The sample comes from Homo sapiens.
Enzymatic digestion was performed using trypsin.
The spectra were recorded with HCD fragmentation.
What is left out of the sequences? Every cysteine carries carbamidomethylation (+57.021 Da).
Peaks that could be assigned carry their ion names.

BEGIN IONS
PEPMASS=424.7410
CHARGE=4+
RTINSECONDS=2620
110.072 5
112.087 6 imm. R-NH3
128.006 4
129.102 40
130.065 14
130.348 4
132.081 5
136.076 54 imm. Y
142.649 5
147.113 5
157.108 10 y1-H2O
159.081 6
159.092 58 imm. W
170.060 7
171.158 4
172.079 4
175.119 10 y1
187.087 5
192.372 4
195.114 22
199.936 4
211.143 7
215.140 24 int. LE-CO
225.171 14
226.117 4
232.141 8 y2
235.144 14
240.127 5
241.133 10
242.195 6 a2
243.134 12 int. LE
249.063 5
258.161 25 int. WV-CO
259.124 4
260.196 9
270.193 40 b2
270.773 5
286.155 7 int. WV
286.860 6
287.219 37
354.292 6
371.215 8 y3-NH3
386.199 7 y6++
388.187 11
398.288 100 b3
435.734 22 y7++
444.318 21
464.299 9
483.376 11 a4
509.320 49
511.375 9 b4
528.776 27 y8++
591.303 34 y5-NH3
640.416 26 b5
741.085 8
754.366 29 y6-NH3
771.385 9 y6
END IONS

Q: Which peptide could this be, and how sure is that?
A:
  RLKLEWVYGYRGR (high)

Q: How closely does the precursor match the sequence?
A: The calculated m/z is 424.7415, so the error is -1.2 ppm.